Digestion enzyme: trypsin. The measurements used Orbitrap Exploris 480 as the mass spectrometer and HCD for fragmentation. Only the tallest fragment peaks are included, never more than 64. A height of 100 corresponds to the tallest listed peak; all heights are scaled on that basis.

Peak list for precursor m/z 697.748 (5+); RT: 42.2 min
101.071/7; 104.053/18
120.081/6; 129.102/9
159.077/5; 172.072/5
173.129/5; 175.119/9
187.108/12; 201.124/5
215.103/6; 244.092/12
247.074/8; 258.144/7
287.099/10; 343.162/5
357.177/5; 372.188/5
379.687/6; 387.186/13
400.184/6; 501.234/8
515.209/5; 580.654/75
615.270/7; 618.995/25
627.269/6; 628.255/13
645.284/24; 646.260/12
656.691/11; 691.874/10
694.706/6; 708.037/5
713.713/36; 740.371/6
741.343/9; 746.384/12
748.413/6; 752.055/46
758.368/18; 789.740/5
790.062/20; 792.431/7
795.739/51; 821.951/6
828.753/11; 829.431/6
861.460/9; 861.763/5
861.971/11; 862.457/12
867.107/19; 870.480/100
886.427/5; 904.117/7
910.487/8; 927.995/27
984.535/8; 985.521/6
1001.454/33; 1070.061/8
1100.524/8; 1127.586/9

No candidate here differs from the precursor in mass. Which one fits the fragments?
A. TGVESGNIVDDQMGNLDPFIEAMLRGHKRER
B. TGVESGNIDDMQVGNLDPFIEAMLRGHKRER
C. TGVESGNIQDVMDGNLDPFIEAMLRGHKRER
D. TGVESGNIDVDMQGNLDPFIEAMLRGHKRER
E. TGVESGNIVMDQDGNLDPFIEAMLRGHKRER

Candidate C. Count of matched b and y ions: 18 for A, 18 for B, 26 for C, 18 for D and 20 for E.

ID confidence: high
Marked peaks: 175.119 (y1 +R), 691.874 (y11++), 748.413 (y12++ +I), 821.951 (y13++ +F), 870.480 (y14++ +P), 580.654 (y14+++), 927.995 (y15++ +D), 618.995 (y15+++), 984.535 (y16++ +L), 656.691 (y16+++), 694.706 (y17+++ +N), 1070.061 (y18++ +G), 713.713 (y18+++), 1127.586 (y19++ +D), 752.055 (y19+++), 795.739 (y20+++ +M), 828.753 (y21+++ +V), 867.107 (y22+++ +D), 159.077 (b2 +TG), 258.144 (b3 +V), 387.186 (b4 +E), 645.284 (b7 +SGN), 758.368 (b8 +I), 886.427 (b9 +Q), 1001.454 (b10 +D), 1100.524 (b11 +V), 861.971 (y14-NH3++), 627.269 (b7-H2O), 628.255 (b7-NH3), 741.343 (b8-NH3), 172.072 (internal GN), 187.108 (internal DV-CO), 215.103 (internal DV), 244.092 (internal QD), 247.074 (internal MD), 287.099 (internal DGN), 343.162 (internal QDV), 357.177 (internal IQD), 372.188 (internal SGNI), 400.184 (internal DGNL), 101.071 (Imm-Q), 104.053 (Imm-M), 120.081 (Imm-F)